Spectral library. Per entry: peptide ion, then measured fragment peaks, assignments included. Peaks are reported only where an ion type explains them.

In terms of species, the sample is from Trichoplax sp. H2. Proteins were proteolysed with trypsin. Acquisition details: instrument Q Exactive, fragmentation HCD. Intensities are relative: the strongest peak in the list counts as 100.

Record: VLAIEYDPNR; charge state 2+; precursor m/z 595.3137
84.045 ... 19 [Imm-E-H2O]
86.097 ... 100 [Imm-L/I]
87.056 ... 6 [Imm-N]
102.055 ... 24 [Imm-E]
136.076 ... 26 [Imm-Y]
175.119 ... 16 [y1+]
185.165 ... 35 [a2+]
213.160 ... 31 [b2+]
284.196 ... 13 [b3+]
386.213 ... 16 [y3+]
664.297 ... 4 [y5+]
793.342 ... 11 [y6+]
977.463 ... 5 [y8+]
Probability: 99%

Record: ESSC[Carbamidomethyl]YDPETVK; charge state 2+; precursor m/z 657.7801
102.055 ... 14 [a1+]
129.102 ... 13 [y1-H2O+]
130.086 ... 17 [y1-NH3+]
133.043 ... 29 [Imm-C(cam)]
136.076 ... 17 [Imm-Y]
147.113 ... 32 [y1+]
189.087 ... 13 [a2+]
199.071 ... 21 [b2-H2O+]
217.082 ... 8 [b2+]
220.075 ... 8 [internal SC[Carbamidomethyl]-CO]
227.102 ... 10 [internal PE]
246.181 ... 8 [y2+]
248.070 ... 20 [internal SC[Carbamidomethyl]]
286.101 ... 11 [b3-H2O+]
310.139 ... 6 [internal PET-H2O]
328.150 ... 9 [internal PET]
347.228 ... 18 [y3+]
439.128 ... 7 [internal C[Carbamidomethyl]YD]
446.133 ... 8 [b4-H2O+]
506.224 ... 10 [y8++]
555.313 ... 6 [y5-H2O+]
573.323 ... 100 [y5+]
688.351 ... 28 [y6+]
851.413 ... 48 [y7+]
1011.440 ... 9 [y8+]
1098.470 ... 5 [y9+]
Probability: 99%

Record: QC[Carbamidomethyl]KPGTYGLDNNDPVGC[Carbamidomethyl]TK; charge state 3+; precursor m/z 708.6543
147.112 ... 11 [y1+]
248.160 ... 8 [y2+]
331.170 ... 37 [y6++]
408.190 ... 7 [y3+]
465.211 ... 42 [y4+]
494.243 ... 6 [b9-H2O++]
564.281 ... 11 [y5+]
661.332 ... 100 [y6+]
723.305 ... 9 [b13-H2O++]
776.362 ... 22 [y7+]
875.368 ... 7 [b8-NH3+]
1004.439 ... 7 [y9+]
1103.479 ... 10 [b10-NH3+]
1119.475 ... 8 [y10+]
Probability: 99%